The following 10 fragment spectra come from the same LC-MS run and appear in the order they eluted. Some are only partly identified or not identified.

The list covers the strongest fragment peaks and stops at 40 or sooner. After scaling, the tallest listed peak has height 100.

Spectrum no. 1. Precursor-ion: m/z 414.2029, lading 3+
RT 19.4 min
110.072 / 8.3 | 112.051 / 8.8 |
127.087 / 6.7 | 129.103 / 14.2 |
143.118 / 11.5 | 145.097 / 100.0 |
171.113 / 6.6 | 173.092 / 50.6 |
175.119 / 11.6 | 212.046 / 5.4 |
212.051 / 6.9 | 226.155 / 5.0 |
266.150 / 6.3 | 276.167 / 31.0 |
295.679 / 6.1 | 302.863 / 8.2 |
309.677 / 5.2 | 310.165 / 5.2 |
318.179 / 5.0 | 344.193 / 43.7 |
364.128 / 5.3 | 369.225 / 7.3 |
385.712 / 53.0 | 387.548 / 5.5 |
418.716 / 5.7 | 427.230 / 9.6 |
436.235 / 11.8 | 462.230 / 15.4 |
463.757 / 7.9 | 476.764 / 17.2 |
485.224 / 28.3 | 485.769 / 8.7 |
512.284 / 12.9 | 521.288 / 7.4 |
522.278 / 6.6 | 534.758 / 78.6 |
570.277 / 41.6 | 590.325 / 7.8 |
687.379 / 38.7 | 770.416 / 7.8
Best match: TAVTT(ph)PKGETR - 0.98
Modifications: phosphorylation on T5
Formula: C48H86N15O21P
Mass error: +0.7 ppm
Matched intensity: 77%
Fragment assignments:
175.119: y1 +R
276.167: y2 +T
462.230: y4 +GE
590.325: y5 +K
687.379: y6 +P
344.193: y6^2
485.224: y8^2 +TT(ph)
534.758: y9^2 +V
570.277: y10^2 +A
173.092: b2 +TA
770.416: y7-H3PO4
385.712: y7-H3PO4^2
436.235: y8-H3PO4^2
485.769: y9-H3PO4^2
521.288: y10-H3PO4^2
145.097: a2
143.118: internal AV-CO
171.113: internal AV
226.155: internal PK

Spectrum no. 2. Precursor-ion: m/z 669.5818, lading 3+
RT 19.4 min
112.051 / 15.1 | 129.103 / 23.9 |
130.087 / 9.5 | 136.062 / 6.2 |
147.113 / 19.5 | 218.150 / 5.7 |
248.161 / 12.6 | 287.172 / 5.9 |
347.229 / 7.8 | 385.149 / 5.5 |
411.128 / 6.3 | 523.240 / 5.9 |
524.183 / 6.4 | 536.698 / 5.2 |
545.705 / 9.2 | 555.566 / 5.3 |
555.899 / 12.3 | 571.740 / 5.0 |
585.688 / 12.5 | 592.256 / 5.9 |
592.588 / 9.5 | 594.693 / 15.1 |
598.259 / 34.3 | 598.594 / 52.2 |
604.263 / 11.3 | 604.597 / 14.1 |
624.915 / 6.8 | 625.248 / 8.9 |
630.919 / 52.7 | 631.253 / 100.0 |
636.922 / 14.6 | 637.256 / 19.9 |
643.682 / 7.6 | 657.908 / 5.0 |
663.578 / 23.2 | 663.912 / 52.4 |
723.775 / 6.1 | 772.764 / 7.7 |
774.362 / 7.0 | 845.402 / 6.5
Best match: EDT(ph)DHEEKAS(ph)NEDVTK - 0.90
Modifications: phosphorylation on T3 and phosphorylation on S10
Formula: C73H117N21O41P2
Mass error: +2.2 ppm
Matched intensity: 32%
Fragment assignments:
147.113: y1 +K
248.161: y2 +T
347.229: y3 +V
129.103: y1-H2O
130.087: y1-NH3
774.362: y7-H3PO4
845.402: y8-H3PO4
592.256: y10-NH3^2
636.922: precursor-H3PO4^3
663.578: precursor-H2O^3
663.912: precursor-NH3^3
637.256: precursor-H3PO4^3+i

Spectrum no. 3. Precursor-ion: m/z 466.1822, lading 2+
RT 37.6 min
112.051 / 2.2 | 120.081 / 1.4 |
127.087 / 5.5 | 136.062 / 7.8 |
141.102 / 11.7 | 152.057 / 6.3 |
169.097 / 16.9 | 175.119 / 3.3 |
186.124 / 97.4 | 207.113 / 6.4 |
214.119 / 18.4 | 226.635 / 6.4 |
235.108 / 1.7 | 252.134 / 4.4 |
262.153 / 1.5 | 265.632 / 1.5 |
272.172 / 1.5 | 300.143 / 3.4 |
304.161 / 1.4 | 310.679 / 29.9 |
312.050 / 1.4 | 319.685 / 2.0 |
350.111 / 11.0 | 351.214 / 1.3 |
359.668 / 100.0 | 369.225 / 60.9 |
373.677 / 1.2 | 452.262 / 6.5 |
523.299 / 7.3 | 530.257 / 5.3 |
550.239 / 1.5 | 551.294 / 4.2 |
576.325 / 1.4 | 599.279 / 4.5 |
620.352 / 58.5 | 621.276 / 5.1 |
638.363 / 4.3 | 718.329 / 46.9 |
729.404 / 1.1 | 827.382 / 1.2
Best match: SFS(ph)PEER - 0.90
Modifications: phosphorylation on S3
Formula: C36H55N10O17P
Mass error: +1.5 ppm
Matched intensity: 5%
Fragment assignments:
175.119: y1 +R
304.161: y2 +E
530.257: y4 +PE
265.632: y4^2
235.108: b2 +SF
599.279: y5-H3PO4
300.143: y5-H3PO4^2
373.677: y6-H3PO4^2
207.113: a2
120.081: immonium F

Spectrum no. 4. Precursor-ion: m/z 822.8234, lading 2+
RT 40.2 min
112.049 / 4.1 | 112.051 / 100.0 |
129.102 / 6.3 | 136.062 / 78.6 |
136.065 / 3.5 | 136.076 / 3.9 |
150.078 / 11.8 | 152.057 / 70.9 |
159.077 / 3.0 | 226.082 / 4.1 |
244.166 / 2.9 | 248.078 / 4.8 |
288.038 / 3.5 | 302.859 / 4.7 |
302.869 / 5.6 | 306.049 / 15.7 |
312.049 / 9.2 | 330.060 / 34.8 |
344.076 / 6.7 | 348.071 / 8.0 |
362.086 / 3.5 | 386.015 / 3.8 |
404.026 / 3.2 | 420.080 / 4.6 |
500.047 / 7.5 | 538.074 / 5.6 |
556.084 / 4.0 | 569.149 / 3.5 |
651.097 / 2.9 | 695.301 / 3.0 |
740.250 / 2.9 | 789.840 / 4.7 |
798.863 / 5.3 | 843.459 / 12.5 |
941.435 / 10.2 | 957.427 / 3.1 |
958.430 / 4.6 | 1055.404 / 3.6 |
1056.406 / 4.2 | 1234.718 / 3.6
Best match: SASSGAEGDVSS(ph)EREP - 0.30; SASSGAEGDVS(ph)SEREP - 0.30
The fragments leave the site open.
Fragment assignments, assuming the first:
1055.404: y9
159.077: b2 +SA
957.427: y9-H3PO4
1056.406: y9+i

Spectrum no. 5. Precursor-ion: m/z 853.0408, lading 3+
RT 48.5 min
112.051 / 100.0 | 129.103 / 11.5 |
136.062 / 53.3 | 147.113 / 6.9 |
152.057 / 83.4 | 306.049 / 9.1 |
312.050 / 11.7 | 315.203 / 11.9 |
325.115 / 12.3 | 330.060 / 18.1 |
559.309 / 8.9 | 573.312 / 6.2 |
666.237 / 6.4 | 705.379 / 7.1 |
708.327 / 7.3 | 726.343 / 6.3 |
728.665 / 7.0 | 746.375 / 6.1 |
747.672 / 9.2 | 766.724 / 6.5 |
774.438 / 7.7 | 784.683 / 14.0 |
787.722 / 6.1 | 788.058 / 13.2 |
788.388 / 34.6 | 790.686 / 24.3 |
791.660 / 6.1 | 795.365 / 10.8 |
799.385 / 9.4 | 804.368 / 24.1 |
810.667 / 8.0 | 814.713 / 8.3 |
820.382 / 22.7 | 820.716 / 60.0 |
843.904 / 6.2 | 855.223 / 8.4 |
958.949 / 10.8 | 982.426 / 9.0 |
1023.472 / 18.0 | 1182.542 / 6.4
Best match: FM(ox)EQSRS(ph)PSVS(ph)PSKQPVSTSSK - 0.25; FM(ox)EQS(ph)RSPSVS(ph)PSKQPVSTSSK - 0.10; FM(ox)EQSRSPS(ph)VS(ph)PSKQPVSTSSK - 0.05; FM(ox)EQSRS(ph)PS(ph)VSPSKQPVSTSSK - 0.05
The fragments leave the site open.
Fragment assignments, assuming the first:
147.113: y1 +K
705.379: y7
573.312: y11^2
129.103: y1-H2O
820.382: precursor-H3PO4^3
820.716: precursor-H3PO4^3+i

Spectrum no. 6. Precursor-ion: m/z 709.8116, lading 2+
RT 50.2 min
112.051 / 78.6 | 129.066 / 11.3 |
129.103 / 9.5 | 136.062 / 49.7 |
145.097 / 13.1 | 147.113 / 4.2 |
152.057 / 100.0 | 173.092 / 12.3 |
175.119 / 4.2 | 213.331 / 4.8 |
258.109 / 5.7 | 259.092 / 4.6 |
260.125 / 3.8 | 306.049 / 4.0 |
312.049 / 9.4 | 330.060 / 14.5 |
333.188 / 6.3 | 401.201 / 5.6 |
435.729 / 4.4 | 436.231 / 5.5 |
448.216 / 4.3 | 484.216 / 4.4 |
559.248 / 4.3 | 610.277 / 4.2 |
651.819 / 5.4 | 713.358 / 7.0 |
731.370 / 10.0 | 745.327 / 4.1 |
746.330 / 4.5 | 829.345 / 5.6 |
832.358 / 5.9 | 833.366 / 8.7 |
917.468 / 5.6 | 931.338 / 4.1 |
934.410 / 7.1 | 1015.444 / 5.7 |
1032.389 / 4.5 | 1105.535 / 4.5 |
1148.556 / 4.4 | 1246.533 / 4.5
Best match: TASGSSVT(ph)SLDGTR - 0.60; TASGSSVTS(ph)LDGTR - 0.40
The fragments leave the site open.
Fragment assignments, assuming the first:
175.119: y1 +R
333.188: y3 +GT
448.216: y4 +D
829.345: y7 +T(ph)SL
1015.444: y9 +SV
1246.533: y12 +SGS
173.092: b2 +TA
260.125: b3 +S
731.370: y7-H3PO4
917.468: y9-H3PO4
1148.556: y12-H3PO4
145.097: a2

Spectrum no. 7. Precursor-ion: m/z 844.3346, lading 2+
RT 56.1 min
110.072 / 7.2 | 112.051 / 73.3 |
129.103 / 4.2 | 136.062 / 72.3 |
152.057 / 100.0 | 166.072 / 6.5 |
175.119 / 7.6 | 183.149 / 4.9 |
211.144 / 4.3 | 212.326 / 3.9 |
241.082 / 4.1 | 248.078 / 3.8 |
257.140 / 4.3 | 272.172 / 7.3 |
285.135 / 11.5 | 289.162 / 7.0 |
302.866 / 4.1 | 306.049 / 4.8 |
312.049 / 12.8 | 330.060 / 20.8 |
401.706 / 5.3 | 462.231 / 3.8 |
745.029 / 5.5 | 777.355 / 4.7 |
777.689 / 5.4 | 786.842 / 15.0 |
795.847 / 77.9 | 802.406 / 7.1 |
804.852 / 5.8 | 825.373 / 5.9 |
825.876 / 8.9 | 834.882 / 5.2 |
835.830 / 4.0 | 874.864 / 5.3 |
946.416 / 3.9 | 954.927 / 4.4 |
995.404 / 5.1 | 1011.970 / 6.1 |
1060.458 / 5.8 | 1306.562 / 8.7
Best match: HFGSTES(ph)ITDEDGGR - 0.50; HFGSTESIT(ph)DEDGGR - 0.20; HFGST(ph)ESITDEDGGR - 0.10; HFGS(ph)TESITDEDGGR - 0.10
The fragments leave the site open.
Fragment assignments, assuming the first:
175.119: y1 +R
289.162: y3 +GG
285.135: b2 +HF
1060.458: y10-H3PO4
257.140: a2
835.830: precursor-NH3^2
110.072: immonium H

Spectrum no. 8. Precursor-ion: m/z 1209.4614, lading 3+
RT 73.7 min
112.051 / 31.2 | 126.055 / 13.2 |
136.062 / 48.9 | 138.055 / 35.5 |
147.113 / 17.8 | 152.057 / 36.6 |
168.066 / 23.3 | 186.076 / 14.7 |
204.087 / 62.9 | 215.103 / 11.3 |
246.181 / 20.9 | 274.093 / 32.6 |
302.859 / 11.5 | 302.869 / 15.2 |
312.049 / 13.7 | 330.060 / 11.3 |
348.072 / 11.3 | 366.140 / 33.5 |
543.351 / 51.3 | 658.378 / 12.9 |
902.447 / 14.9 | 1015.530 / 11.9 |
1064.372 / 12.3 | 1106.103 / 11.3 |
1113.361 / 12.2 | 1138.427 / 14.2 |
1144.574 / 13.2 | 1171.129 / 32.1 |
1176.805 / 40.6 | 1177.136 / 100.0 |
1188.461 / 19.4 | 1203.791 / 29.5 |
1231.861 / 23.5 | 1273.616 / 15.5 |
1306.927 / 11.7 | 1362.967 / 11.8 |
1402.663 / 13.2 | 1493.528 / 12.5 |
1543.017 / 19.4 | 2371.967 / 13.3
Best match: VDEEDSDEESHHDEM(ox)S(ph)EQEEELEDDPTVVK - 0.35; VDEEDS(ph)DEESHHDEM(ox)SEQEEELEDDPTVVK - 0.30; VDEEDSDEES(ph)HHDEM(ox)SEQEEELEDDPTVVK - 0.25
The fragments leave the site open.
Fragment assignments, assuming the first:
147.113: y1 +K
246.181: y2 +V
543.351: y5 +PTV
658.378: y6 +D
902.447: y8 +ED
1015.530: y9 +L
1144.574: y10 +E
1273.616: y11 +E
1402.663: y12 +E
215.103: b2 +VD
1362.967: b22^2
1493.528: b25-H3PO4^2
1176.805: precursor-H3PO4^3
1203.791: precursor-NH3^3
1177.136: precursor-H3PO4^3+i

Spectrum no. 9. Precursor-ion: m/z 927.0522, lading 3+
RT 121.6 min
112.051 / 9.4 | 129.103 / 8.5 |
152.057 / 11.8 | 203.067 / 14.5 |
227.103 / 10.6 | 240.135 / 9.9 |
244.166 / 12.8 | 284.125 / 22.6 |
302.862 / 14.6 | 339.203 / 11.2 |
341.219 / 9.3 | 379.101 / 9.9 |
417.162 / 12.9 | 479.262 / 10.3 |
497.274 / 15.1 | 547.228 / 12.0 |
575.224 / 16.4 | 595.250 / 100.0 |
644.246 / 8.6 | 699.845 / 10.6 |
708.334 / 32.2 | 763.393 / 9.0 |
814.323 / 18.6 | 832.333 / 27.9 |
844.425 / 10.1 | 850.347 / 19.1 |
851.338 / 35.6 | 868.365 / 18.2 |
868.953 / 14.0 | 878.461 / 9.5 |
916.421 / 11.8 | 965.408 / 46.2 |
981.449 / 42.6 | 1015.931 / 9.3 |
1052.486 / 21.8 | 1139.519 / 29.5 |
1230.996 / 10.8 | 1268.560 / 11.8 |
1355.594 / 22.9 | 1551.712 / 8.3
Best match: DSVDSGSTTPNS(ph)PVSESALC(cam)IPSS(ph)PK - 0.85; DSVDSGSTTPNS(ph)PVSESALC(cam)IPS(ph)SPK - 0.15
The fragments leave the site open.
Modifications: phosphorylation on S12, carbamidomethylation on C20 and phosphorylation on S24
Formula: C107H177N29O51P2S
Mass error: +0.1 ppm
Matched intensity: 76%
Fragment assignments, assuming the first:
244.166: y2 +PK
595.250: y5 +PSS(ph)
708.334: y6 +I
868.365: y7 +C(cam)
981.449: y8 +L
1052.486: y9 +A
1139.519: y10 +S
1268.560: y11 +E
1355.594: y12 +S
1551.712: y14 +PV
965.408: y17^2 +PNS(ph)
1015.931: y18^2 +T
203.067: b2 +DS
417.162: b4 +VD
850.347: b9
129.103: y1-H2O
497.274: y5-H3PO4
851.338: y7-NH3
916.421: y17-H3PO4^2
1230.996: y23-NH3^2
284.125: b3-H2O
832.333: b9-H2O
379.101: internal PNS(ph)
575.224: internal PNS(ph)PV

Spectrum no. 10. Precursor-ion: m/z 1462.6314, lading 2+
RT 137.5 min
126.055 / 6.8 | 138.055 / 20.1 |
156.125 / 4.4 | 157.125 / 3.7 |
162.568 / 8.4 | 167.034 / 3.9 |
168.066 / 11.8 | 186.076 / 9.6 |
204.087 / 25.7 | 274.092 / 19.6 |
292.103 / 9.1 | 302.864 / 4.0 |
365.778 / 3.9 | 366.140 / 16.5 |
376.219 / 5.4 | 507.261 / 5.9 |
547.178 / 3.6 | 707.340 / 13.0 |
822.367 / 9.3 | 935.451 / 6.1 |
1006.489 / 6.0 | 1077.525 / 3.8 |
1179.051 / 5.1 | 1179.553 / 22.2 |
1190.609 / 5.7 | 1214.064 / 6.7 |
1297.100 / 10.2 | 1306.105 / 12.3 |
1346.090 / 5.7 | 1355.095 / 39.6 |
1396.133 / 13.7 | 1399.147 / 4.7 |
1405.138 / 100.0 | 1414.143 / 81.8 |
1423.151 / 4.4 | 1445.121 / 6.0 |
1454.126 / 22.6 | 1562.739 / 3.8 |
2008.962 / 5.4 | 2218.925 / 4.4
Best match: S(ph)EPSSPDHGSSTIEQDLAALDAEMTQK - 0.75; SEPSS(ph)PDHGSSTIEQDLAALDAEMTQK - 0.05
The fragments leave the site open.
Fragment assignments, assuming the first:
376.219: y3 +TQK
507.261: y4 +M
707.340: y6 +AE
822.367: y7 +D
935.451: y8 +L
1006.489: y9 +A
1077.525: y10 +A
1190.609: y11 +L
1562.739: y14 +EQD
1179.051: y22^2
1214.064: y23-NH3^2
1306.105: y25-NH3^2
1454.126: precursor-NH3^2

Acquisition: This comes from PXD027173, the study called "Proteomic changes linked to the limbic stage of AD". The sample material stems from Homo sapiens. Experimental condition: material: brain tissue, entorhinal cortex; clinical group: Alzheimer's disease (Braak stage III-IV); extract: Fe(III)-IMAC phosphopeptide enrichment. Proteins were proteolysed with trypsin. Peptides were fragmented with HCD and the spectra were recorded on Q Exactive HF.